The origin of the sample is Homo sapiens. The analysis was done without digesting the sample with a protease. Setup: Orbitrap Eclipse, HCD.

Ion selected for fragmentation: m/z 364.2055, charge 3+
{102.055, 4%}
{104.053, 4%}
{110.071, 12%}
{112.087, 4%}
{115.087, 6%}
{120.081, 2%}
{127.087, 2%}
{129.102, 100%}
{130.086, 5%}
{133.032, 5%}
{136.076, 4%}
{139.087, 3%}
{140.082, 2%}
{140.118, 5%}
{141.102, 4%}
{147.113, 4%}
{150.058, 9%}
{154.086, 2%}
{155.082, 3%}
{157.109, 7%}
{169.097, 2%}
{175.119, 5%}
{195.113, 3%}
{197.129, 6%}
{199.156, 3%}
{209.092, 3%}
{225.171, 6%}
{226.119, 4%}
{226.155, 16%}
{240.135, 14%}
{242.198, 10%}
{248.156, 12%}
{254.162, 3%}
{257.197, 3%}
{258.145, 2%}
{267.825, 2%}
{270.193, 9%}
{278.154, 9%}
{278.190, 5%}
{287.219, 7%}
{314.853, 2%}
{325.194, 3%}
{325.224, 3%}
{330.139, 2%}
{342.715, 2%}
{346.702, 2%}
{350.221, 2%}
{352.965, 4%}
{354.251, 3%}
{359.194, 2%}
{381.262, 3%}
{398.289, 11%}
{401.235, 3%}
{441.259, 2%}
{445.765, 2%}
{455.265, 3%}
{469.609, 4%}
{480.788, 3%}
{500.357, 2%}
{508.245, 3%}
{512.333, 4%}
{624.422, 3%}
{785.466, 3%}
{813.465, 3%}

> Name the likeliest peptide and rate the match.
RIKNATEKM (0.99)

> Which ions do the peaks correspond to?
b4-NH3++ 248.156, b3+ 398.289, a2+ 242.198, y2+ 278.154, b2+ 270.193, y1+ 150.058, immonium E 102.055, immonium M 104.053, b4+ 512.333, immonium R-NH3 112.087, a7+ 785.466, b3-NH3+ 381.262, b7+ 813.465, y4+ 508.245, b2-NH3++ 127.087, TEK internal 359.194, b6++ 342.715

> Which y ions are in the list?
y1, y2 and y4.

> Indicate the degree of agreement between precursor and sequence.
Calculated m/z 364.2061 implies an error of -1.6 ppm.

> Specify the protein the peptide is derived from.
Coiled-coil domain-containing protein 146 (CCDC146, Q8IYE0), residues 812 to 820.

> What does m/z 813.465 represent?
The peak at m/z 813.465 is b7+: the first 7 residues (RIKNATE), charge 1+.